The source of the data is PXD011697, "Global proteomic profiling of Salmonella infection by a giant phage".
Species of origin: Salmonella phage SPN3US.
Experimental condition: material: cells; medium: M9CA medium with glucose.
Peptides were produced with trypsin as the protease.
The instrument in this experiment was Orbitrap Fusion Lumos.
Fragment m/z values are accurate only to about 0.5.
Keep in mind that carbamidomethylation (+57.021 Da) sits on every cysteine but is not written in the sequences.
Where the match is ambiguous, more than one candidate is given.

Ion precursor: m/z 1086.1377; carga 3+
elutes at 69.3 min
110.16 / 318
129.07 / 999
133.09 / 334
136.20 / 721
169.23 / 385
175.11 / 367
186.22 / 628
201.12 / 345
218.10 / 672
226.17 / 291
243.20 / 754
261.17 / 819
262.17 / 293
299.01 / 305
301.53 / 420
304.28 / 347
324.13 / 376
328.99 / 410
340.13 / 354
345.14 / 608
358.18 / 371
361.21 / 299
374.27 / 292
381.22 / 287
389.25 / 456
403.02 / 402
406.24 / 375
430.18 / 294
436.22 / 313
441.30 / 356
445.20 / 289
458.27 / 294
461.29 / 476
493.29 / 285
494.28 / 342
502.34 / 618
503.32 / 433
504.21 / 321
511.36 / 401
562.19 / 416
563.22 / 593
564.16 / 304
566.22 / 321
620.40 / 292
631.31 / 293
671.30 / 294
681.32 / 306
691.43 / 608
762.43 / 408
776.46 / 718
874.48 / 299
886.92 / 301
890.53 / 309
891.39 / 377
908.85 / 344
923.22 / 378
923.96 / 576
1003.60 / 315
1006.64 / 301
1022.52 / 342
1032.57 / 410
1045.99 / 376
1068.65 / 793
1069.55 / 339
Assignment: GQGCYATGAGTGIGCYMM[Oxidation]GNDDLKAETSINK
How sure: 65%
Next best: GQGCYATGAGTGIGCYM[Oxidation]MGNDDLKAETSINK (25%)
Too few site-determining ions to place the modification firmly.
Peak annotations (top candidate):
ion	m/z
imm Y	136.20
b2	186.22
b3-NH3	226.17
b3 or y2-H2O	243.20
y2	261.17
y3	374.27
b4	403.02
y4	461.29
y5	562.19
b5	566.22
b6-NH3	620.40
y6	691.43
y7	762.43
y25+++	874.48
y8	890.53
b10 or y16++	923.22
y9 or y17++	1003.60